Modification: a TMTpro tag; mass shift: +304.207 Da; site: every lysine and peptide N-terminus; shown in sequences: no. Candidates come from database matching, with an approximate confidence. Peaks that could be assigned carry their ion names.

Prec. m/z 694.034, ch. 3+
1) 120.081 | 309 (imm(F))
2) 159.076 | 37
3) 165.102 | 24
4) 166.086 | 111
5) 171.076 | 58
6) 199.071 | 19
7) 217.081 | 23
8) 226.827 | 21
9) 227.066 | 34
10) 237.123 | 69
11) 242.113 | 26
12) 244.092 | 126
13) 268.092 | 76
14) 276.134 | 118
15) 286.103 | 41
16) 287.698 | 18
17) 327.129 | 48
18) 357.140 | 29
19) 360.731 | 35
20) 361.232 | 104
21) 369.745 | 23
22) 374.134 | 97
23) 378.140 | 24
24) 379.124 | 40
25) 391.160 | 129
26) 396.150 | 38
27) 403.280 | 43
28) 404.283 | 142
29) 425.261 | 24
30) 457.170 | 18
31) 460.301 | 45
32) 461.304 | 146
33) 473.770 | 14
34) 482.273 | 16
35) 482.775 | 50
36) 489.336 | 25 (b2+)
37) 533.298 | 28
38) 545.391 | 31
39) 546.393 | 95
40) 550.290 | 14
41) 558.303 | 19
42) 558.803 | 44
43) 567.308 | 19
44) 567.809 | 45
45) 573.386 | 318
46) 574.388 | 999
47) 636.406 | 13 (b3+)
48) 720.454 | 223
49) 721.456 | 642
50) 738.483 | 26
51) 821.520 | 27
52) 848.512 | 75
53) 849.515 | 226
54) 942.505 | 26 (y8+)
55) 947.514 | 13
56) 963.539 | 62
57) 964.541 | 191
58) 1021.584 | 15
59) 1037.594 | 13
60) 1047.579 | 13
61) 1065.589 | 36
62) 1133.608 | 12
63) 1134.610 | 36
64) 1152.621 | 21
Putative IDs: {"LAFNQEMPPLMSIER": 0.55}
Observed mass: 2079.080 Da
Probable second peptide in the scan: VGLFQDTSAF (2+, m/z 694.87): y1+ 166.09, y2+ 237.12, b2+ 461.30, b3+ 574.39, b4+ 721.46, b5+ 849.52, b6+ 964.54, b7+ 1065.59, b8+ 1152.62

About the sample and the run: Peptides were generated by digestion with trypsin. Instrument: Orbitrap Fusion Lumos.